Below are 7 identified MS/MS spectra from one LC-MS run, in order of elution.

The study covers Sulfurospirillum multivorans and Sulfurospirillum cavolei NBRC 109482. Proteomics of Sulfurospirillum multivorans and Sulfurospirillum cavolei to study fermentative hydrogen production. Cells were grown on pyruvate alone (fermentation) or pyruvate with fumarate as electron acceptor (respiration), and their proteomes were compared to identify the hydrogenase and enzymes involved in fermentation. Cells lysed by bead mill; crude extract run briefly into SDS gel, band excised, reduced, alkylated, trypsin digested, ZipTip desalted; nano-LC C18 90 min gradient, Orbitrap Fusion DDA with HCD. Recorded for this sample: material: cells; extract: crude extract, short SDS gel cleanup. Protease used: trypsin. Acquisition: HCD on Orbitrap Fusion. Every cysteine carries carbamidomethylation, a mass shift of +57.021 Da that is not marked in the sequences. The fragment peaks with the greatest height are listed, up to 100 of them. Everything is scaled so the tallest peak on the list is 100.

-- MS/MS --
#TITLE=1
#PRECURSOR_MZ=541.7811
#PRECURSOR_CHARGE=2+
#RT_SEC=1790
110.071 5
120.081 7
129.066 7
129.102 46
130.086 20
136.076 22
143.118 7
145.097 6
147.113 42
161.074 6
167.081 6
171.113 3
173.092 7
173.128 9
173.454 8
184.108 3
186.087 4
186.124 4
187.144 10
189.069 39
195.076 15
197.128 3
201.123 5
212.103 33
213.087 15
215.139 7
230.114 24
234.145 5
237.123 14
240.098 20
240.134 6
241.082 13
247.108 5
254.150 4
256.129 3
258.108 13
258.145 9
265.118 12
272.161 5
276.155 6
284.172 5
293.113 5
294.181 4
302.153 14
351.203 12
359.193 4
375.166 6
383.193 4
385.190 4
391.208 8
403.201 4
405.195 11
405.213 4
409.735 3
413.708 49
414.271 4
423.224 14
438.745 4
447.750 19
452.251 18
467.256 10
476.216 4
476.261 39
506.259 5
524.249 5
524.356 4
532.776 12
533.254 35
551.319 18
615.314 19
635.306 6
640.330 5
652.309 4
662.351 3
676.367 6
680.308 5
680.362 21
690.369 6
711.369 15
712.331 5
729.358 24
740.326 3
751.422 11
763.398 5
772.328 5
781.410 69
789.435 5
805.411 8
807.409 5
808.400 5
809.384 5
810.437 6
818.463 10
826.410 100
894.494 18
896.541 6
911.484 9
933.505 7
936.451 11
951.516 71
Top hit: MGLTEKFEK
Confidence in the match: 99%
Assigned peaks: 951.52 y8, 781.41 y6, 129.10 y1-H2O, 147.11 y1, 189.07 b2, 476.26 y8(2+), 680.36 y5, 130.09 y1-NH3, 447.75 y7(2+), 551.32 y4, 894.49 y7, 423.22 y3, 302.15 b3, 532.78 prec-H2O(2+), 936.45 b8, 467.26 y8-H2O(2+), 258.15 y2-H2O, 391.21 y6(2+), 120.08 imm. F, 933.51 y8-H2O, 161.07 a2, 276.16 y2, 807.41 b7, 763.40 y6-H2O, 506.26 int TEKF, 272.16 int GLT, 405.21 y3-H2O, 254.15 int GLT-H2O, 359.19 int TEK, 403.20 b4, 385.19 b4-H2O, 438.75 y7-H2O(2+), 662.35 y5-H2O

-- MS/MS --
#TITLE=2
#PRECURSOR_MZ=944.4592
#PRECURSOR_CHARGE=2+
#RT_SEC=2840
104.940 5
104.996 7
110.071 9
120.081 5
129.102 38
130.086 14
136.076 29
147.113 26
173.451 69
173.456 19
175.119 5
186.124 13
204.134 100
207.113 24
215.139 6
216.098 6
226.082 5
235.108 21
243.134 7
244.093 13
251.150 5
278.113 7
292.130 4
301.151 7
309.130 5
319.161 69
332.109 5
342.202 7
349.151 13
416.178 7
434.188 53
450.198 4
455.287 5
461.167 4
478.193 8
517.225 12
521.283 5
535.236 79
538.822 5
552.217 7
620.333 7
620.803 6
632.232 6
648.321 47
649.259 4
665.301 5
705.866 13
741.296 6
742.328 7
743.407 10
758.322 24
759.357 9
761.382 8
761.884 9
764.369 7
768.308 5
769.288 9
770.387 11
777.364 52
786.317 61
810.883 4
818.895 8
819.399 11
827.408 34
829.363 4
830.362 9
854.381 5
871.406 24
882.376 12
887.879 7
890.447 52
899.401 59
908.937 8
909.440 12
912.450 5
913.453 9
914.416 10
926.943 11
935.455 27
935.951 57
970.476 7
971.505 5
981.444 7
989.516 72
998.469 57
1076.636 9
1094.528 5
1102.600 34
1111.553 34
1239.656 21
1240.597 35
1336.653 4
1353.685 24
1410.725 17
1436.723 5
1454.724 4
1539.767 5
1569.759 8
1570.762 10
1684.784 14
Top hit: AYNEGNHIVIEITDDGK
Confidence in the match: 99%
Assigned peaks: 204.13 y2, 535.24 y5, 989.52 y9, 319.16 y3, 786.32 b7, 899.40 b8, 935.95 prec-NH3(2+), 998.47 b9, 434.19 y4, 777.36 y7, 890.45 y8, 648.32 y6, 129.10 y1-H2O, 1240.60 b11, 1111.55 b10, 827.41 y15(2+), 1102.60 y10, 136.08 imm. Y, 935.46 prec-H2O(2+), 147.11 y1, 207.11 a2, 1353.69 b12, 758.32 a7, 871.41 b16(2+), 1239.66 y11, 235.11 b2, 1410.73 y13, 130.09 y1-NH3, 1684.78 b15, 186.12 y2-H2O, 244.09 int NE, 705.87 y13(2+), 349.15 b3, 909.44 y16(2+) 13C, 517.23 y5-H2O, 882.38 b8-NH3, 770.39 y14(2+), 819.40 y15-NH3(2+) 13C, 1570.76 b14 13C, 110.07 imm. H, 769.29 b7-NH3, 761.88 y14-H2O(2+) 13C, 759.36 y7-H2O, 818.90 y15-NH3(2+), 908.94 y16(2+), 1569.76 b14, 478.19 b4, 761.38 y14-H2O(2+), 416.18 y4-H2O, 342.20 int VIE, 981.44 b9-NH3, 301.15 y3-H2O, 620.33 y11(2+), 970.48 a9, 278.11 int YN, 243.13 int IE, 620.80 b11(2+), 216.10 int NE-CO, 215.14 int IT, 632.23 b6-NH3, 1436.72 b13-H2O, 332.11 int TDD, 226.08 int NE-H2O, 251.15 int HI, 455.29 int IVIE, 1094.53 b10-NH3, 309.13 int GNH, 1539.77 y14, 971.51 y9-H2O, 768.31 b7-H2O, 461.17 b4-NH3, 450.20 a4, 649.26 b6, 1454.72 b13, 1336.65 b12-NH3

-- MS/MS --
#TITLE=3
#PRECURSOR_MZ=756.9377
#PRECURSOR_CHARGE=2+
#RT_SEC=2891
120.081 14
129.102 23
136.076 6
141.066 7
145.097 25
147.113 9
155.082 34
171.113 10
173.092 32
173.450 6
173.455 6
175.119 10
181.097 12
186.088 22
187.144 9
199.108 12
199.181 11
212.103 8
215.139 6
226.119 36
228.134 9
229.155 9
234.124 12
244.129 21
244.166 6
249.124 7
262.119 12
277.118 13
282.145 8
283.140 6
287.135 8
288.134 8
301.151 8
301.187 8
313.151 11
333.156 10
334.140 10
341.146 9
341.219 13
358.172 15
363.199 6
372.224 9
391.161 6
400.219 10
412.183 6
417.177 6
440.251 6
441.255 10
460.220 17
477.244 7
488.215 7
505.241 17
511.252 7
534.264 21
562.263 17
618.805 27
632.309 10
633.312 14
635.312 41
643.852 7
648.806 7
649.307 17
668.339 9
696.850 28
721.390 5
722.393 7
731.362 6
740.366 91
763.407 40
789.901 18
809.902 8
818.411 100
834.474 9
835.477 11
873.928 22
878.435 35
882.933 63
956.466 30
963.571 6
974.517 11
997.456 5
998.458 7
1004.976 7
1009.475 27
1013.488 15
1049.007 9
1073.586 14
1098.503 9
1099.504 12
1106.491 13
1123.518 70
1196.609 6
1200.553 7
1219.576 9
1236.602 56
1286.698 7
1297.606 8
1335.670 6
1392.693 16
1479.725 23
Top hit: LINVVNIKDDELK
Confidence in the match: 90%
Assigned peaks: 129.10 y1-H2O, 1073.59 y9, 341.22 b3, 974.52 y8, 199.18 a2, 147.11 y1, 1286.70 y11, 643.85 y11(2+)
Probable second peptide in the scan: ATANFEGVSGVINMDKTGNSTR/3 at m/z 757.03, with 173.09 b2, 175.12 y1, 244.13 b3, 358.17 b4, 363.20 y3, 477.24 y4, 505.24 b5, 534.26 y5, 635.31 y6, 763.41 y7, 878.44 y8, 1009.48 y9, 1123.52 y10, 1236.60 y11, 1335.67 y12, 1392.69 y13, 1479.73 y14

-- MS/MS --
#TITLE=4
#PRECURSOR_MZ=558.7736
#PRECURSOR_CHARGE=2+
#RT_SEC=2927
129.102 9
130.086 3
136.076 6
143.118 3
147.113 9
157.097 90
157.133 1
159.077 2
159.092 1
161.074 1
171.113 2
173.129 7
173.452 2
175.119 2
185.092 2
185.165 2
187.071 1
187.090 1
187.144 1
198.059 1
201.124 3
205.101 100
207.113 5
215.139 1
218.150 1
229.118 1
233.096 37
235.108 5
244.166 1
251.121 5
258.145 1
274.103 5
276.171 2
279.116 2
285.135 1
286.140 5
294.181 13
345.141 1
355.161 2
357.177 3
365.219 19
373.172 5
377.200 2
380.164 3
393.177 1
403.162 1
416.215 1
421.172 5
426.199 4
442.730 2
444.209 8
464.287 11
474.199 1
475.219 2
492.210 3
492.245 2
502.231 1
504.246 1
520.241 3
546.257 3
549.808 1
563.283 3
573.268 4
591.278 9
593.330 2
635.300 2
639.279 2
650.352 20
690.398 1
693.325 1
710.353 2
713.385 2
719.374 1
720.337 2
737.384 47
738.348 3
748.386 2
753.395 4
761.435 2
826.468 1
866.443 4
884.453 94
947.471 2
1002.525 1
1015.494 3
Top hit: TMFSGEVAFK
Confidence in the match: 99%
Assigned peaks: 205.10 a2, 884.45 y8, 737.38 y7, 233.10 b2, 650.35 y6, 365.22 y3, 294.18 y2, 464.29 y4, 147.11 y1, 129.10 y1-H2O, 421.17 int FSGE, 251.12 int MF-CO, 286.14 int GEV, 373.17 int SGEV, 207.11 int FS-CO, 235.11 int FS, 274.10 int SGE, 866.44 y8-H2O, 143.12 int VA-CO, 201.12 int EV-CO, 1015.49 y9, 130.09 y1-NH3, 357.18 int GEVA, 380.16 b3, 593.33 y5, 171.11 int VA, 276.17 y2-H2O, 442.73 y8(2+), 159.08 int GE-CO, 279.12 int MF, 229.12 int EV, 719.37 y7-H2O, 187.07 int GE

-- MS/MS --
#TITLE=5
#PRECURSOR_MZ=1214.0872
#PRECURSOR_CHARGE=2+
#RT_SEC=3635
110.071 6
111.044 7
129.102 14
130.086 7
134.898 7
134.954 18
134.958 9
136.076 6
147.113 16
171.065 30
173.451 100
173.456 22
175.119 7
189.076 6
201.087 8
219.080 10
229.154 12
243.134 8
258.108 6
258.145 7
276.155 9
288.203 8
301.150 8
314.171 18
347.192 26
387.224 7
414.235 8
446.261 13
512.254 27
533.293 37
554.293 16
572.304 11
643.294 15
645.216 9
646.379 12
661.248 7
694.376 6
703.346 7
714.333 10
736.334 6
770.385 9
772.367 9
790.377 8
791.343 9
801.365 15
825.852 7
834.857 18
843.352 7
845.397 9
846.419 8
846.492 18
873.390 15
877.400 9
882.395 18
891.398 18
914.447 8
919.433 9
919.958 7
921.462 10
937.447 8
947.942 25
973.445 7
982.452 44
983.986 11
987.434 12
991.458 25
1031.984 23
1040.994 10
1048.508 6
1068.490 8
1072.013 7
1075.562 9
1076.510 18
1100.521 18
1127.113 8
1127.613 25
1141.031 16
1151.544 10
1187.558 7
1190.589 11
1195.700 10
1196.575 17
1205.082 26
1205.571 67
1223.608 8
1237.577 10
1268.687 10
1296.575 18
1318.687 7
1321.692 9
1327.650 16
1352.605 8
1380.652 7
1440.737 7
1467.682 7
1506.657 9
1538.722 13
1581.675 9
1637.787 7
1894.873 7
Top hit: SMLEQFHNLHDNDSLLSVAEK
Confidence in the match: 99%
Assigned peaks: 1205.57 prec-NH3(2+), 982.45 b17-H2O(2+), 533.29 y5, 347.19 y3, 1205.08 prec-H2O(2+), 947.94 b16(2+), 991.46 b17(2+), 1031.98 b18-H2O(2+), 834.86 b14(2+), 846.49 y8, 891.40 b15(2+), 1100.52 b9, 1076.51 b19(2+), 882.40 b15-H2O(2+), 1141.03 b20(2+), 1327.65 y12, 147.11 y1, 873.39 b7, 129.10 y1-H2O, 446.26 y4, 987.43 b8, 646.38 y6, 1190.59 y11, 983.99 y17(2+), 1040.99 b18(2+), 1237.58 b10, 219.08 b2, 791.34 b13(2+), 276.16 y2, 845.40 a7, 1581.68 b13, 1075.56 y10, 201.09 int AE, 1352.61 b11, 846.42 y15(2+), 243.13 int LE, 825.85 b14-H2O(2+), 258.15 y2-H2O, 130.09 y1-NH3, 1894.87 b16, 1440.74 y13, 919.96 y16(2+), 1048.51 y18(2+), 110.07 imm. H, 736.33 b6, 258.11 int EQ

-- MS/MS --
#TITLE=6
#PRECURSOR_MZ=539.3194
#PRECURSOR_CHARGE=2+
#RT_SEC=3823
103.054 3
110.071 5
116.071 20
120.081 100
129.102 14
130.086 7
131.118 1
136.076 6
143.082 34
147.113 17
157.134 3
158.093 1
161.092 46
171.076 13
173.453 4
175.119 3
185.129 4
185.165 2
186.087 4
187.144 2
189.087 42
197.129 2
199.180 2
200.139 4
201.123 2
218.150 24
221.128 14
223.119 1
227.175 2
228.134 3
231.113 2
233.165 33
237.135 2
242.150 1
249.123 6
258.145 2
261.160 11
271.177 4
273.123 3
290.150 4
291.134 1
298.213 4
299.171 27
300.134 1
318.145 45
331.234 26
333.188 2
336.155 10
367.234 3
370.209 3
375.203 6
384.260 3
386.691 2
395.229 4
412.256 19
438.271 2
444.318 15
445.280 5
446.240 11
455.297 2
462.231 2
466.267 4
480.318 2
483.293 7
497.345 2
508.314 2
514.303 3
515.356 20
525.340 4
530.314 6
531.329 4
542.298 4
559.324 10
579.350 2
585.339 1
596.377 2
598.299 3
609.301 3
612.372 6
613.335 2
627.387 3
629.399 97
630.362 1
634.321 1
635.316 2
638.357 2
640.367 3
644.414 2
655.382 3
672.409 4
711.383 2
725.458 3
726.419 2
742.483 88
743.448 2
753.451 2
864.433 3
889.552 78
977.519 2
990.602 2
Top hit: STFLNALLAK
Confidence in the match: 99%
Assigned peaks: 120.08 imm. F, 629.40 y6, 742.48 y7, 889.55 y8, 161.09 a2, 318.15 b3-H2O, 189.09 b2, 233.17 int FL-CO, 299.17 int LNA, 331.23 y3, 218.15 y2, 515.36 y5, 412.26 int LNAL, 147.11 y1, 444.32 y4, 129.10 y1-H2O, 221.13 int TF-CO, 171.08 b2-H2O, 261.16 int FL, 446.24 int FLNA, 336.16 b3, 130.09 y1-NH3, 530.31 prec-H2O(2+), 612.37 y6-NH3, 375.20 int FLN, 249.12 int TF, 445.28 y8(2+), 298.21 int ALL, 186.09 int NA, 185.13 int AL, 200.14 y2-H2O, 228.13 int LN, 157.13 int AL-CO, 725.46 y7-NH3, 201.12 y2-NH3, 231.11 int TF-H2O, 199.18 int LL-CO, 990.60 y9, 227.18 int LL, 158.09 int NA-CO, 634.32 b6

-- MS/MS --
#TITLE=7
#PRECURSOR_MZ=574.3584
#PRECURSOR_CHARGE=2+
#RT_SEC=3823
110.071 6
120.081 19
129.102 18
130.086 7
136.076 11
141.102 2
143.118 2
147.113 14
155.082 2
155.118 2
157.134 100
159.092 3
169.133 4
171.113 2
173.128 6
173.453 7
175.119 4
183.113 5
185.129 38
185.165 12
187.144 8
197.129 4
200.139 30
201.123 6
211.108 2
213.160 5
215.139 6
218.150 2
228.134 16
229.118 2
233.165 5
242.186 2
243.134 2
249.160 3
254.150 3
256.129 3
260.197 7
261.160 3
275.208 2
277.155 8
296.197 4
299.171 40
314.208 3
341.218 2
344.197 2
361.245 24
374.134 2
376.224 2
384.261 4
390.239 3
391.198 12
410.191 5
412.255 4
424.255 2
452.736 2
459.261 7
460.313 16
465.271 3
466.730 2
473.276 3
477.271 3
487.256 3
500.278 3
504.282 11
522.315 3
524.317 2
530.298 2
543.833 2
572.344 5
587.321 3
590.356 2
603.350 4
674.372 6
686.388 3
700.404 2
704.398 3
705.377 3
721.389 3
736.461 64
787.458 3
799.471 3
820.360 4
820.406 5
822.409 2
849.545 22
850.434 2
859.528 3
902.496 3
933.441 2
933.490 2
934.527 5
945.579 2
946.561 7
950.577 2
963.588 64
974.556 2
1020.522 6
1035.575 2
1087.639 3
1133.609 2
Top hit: AINIYLVTLK
Confidence in the match: 99%
Assigned peaks: 157.13 a2, 736.46 y6, 963.59 y8, 299.17 b3, 185.13 b2, 200.14 int IN-CO, 361.25 y3, 849.55 y7, 129.10 y1-H2O, 228.13 int IN, 460.31 y4, 147.11 y1, 185.17 int LV-CO, 391.20 int NIY, 136.08 imm. Y, 504.28 int INIY, 187.14 int TL-CO, 277.16 int IY, 946.56 y8-NH3, 130.09 y1-NH3, 260.20 y2, 173.13 int VT-CO, 215.14 int TL, 201.12 int VT, 183.11 int VT-H2O, 213.16 int LV, 384.26 a4, 197.13 int TL-H2O, 412.26 b4, 296.20 int LVT-H2O, 477.27 int YLVT, 314.21 int LVT, 249.16 int IY-CO, 390.24 int IYL, 376.22 int YLV, 341.22 int INI, 242.19 y2-H2O, 945.58 y8-H2O